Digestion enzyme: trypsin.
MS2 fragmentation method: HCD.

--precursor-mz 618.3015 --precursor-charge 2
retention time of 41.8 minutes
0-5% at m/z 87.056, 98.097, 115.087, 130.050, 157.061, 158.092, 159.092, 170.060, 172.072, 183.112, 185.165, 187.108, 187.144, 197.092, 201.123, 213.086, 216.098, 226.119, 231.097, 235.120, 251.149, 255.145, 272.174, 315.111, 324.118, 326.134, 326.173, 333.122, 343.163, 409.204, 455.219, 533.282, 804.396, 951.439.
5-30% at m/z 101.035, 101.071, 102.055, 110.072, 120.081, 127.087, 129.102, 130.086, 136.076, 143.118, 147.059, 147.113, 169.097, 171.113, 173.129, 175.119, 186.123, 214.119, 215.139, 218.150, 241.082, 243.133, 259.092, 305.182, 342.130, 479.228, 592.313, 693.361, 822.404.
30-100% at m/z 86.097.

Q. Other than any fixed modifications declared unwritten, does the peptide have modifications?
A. Yes. Modification entry: propionamide on C8.

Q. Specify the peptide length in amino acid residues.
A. 11 amino acid residues.

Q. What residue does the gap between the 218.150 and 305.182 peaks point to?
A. Gap: 87.032 | Match: serine (S) | Residue mass: 87.032

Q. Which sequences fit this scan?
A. NGLEETIC[Propionamide]SAK, probability 0.90

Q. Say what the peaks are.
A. {"147.113": "y1", "218.150": "y2", "305.182": "y3", "479.228": "y4", "592.313": "y5", "693.361": "y6", "822.404": "y7", "951.439": "y8", "172.072": "b2", "129.102": "y1-H2O", "130.086": "y1-NH3", "201.123": "y2-NH3", "804.396": "y7-H2O", "87.056": "a1", "315.111": "internal C[Propionamide]SA-H2O", "333.122": "internal C[Propionamide]SA", "86.097": "imm(L/I)", "102.055": "imm(E)"}

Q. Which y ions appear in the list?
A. y1, y2, y3, y4, y5, y6, y7 and y8.

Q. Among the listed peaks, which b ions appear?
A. b2.

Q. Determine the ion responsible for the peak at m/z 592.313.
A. m/z 592.313 is y5: the last 5 residues (ICSAK), charge 1+.